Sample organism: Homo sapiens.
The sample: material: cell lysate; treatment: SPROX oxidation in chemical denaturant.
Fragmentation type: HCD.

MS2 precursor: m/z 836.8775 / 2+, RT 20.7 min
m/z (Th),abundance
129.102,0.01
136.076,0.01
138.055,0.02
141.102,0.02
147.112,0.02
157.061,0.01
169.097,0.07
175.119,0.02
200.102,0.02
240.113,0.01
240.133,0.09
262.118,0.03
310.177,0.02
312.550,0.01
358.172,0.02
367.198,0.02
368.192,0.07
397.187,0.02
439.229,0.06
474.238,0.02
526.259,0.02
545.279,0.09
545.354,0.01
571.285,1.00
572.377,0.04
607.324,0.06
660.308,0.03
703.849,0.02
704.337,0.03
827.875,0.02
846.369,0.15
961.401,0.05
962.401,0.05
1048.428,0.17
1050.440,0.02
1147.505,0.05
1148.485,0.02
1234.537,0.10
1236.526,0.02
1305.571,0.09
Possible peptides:
1. PAAQASVSN(deam)GEDAGGGAGR (0.99)
Mods: deamidation on N9
Molecular formula: C65H105N23O29
Precursor mass error: -2.6 ppm
Explained intensity: 48%
Bond coverage: 12 of 18
Protein match: Ubiquitin domain-containing protein UBFD1 (UBFD1, O14562)
Residues: 65-83
Organism: Homo sapiens
Ion assignments: [(141.102, "a2"), (169.097, "b2"), (175.119, "y1"), (200.102, "int(AQ)"), (240.133, "b3"), (358.172, "int(AQAS)"), (368.192, "b4"), (439.229, "b5"), (474.238, "y6"), (526.259, "b6"), (545.279, "y7"), (607.324, "b7-H2O"), (660.308, "y8"), (827.875, "prec-H2O++"), (846.369, "y10"), (961.401, "y11"), (962.401, "y11 13C"), (1048.428, "y12"), (1147.505, "y13"), (1234.537, "y14"), (1305.571, "y15")]